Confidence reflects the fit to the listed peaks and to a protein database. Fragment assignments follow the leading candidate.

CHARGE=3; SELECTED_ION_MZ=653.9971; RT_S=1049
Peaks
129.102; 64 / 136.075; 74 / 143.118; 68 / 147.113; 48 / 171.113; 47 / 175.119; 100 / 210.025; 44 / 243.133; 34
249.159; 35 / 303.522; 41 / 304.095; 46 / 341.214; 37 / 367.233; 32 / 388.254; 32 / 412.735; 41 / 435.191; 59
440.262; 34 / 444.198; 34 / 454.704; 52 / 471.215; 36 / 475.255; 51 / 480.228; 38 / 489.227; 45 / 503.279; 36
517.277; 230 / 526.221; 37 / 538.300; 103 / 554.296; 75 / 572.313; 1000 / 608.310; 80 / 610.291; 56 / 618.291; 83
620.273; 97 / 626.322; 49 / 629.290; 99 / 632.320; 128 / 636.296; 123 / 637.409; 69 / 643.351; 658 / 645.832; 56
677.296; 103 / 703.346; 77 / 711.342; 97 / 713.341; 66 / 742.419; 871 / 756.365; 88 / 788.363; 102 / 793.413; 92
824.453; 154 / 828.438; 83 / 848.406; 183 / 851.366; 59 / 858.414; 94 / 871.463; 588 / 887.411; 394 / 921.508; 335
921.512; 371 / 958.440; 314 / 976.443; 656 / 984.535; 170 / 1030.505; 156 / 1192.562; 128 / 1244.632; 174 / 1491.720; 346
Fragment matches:
572.313 y5
742.419 y7
643.351 y6
976.443 b9
871.463 y8
984.535 y9
175.119 y1
143.118 internal AV-CO
626.322 y6-NH3
171.113 internal AV
243.133 internal LE
444.198 b8-H2O^2+
Best hit: EAVKEC[Carbamidomethyl]TSALEVAPNSVR (highly likely, 90%)
Molecular formula: C81H138N24O30S
Theoretical neutral mass: 1958.9731 Da
Mass error: -1.9 ppm
From protein: PB1 domain-containing protein (CHLRE_10g430501v5, A0A2K3D9U2)
Organism: Chlamydomonas reinhardtii
Precursor neutral mass: 1958.969 Da
Residues the ladder does not order: E1-A9, P14-V17

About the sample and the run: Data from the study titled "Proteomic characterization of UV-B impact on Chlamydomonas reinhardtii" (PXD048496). Taxonomy: Chlamydomonas reinhardtii. Recorded for this sample: material: cells, membrane-enriched pellet; treatment: control (UV-B blocked); time: 16 h; medium: High Salt Medium. Digested with trypsin. The instrument used was Q Exactive HF.